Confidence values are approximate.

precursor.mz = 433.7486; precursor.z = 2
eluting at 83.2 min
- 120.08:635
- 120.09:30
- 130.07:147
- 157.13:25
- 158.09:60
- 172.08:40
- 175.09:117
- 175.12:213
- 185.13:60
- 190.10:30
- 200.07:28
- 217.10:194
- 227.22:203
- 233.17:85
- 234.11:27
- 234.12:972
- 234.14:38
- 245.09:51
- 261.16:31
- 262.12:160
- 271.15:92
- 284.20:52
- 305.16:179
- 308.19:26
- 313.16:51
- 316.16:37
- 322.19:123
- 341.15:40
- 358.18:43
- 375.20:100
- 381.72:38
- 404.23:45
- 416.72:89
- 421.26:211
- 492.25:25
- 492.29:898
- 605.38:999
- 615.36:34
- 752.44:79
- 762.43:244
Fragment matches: 175.12: y1 +R | 322.19: y2 +F | 421.26: y3 +V | 492.29: y4 +A | 605.38: y5 +L | 752.44: y6 +F | 262.12: b2 +NF | 375.20: b3 +L | 158.09: y1-NH3 | 305.16: y2-NH3 | 404.23: y3-NH3 | 245.09: b2-NH3 | 358.18: b3-NH3 | 234.12: a2 | 157.13: int LA-CO | 185.13: int LA | 233.17: int FL-CO | 261.16: int FL | 284.20: int LAV | 120.08: imm. F
Candidates, best first:
1. NFLAVFR: 99%
Modified residues: none
Formula: C42H63N11O9
Monoisotopic mass: 865.4810 Da
Intensity explained: 77%
Bond coverage: 6 of 6
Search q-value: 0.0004
From protein: tRNA (guanine-N(7)-)-methyltransferase (mettl1, Q5XJ57)
Residues: 228-234
Species: Danio rerio
Observed mass: 865.483 Da
Residues the ladder does not order: none

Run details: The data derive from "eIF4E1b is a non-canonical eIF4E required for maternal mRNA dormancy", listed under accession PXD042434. Material from Danio rerio was analysed. The study asks how the germline-specific cap-binding protein eIF4E1b stores and represses maternal mRNAs in zebrafish. Interaction partners were identified by anti-GFP immunoprecipitation with mass spectrometry from oocytes and embryos expressing GFP-tagged eIF4E1b or eIF4E1c, with wild-type lysates as bead controls. TMT proteomics of embryo stages and proteomics of mutant gonads were also performed. Digestion protease: trypsin. Fragmentation: HCD.